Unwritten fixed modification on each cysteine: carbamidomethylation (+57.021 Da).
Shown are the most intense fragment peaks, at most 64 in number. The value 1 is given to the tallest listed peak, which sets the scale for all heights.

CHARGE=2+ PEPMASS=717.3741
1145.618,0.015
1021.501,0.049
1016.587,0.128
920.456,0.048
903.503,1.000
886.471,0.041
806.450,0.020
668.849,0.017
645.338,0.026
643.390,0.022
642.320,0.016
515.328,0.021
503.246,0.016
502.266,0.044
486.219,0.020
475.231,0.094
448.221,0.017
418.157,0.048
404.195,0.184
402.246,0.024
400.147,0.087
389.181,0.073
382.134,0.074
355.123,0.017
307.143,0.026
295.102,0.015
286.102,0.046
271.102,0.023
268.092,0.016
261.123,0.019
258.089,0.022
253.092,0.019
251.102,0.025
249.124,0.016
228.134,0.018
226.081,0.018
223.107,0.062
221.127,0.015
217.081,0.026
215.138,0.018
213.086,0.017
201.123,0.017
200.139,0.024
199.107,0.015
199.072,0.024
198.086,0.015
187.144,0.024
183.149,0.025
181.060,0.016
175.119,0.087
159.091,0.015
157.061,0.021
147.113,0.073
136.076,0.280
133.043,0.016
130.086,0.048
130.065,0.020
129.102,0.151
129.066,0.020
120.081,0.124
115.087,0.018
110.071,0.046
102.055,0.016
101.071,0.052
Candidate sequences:
1) GGSSEIPYQIVQR | 0.99
Elemental formula: C62H100N18O21
Calculated monoisotopic mass: 1432.7310 Da
Mass error: +1.8 ppm
Explained intensity: 57%
Cleavages seen: 7 of 12
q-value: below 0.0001
Source protein: RETSAT (MEDL_20503, A0A8S3RM98)
Observed mass: 1432.734 Da
Stretches of unproven order: G1-E5, V11-Q12
Peak labels:
903.503  y7
136.076  imm. Y
1016.587  y8
175.119  y1
400.147  b5-H2O
389.181  PYQ internal
101.071  imm. Q
418.157  b5
502.266  IPYQ internal
886.471  y7-NH3
217.081  SE internal
402.246  y3
199.072  SE-H2O internal
200.139  VQ-CO internal
271.102  b4-H2O
643.390  y5
515.328  y4
806.450  y6
261.123  PY internal
228.134  VQ internal
503.246  EIPY internal
102.055  imm. E

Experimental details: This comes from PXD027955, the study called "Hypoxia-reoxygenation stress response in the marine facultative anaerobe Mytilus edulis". This sample is of Mytilus edulis origin. Sample details: material: digestive gland mitochondria; extract: phosphoprotein enrichment; treatment: normoxic control. Cleaved with trypsin. These spectra were measured on Q Exactive.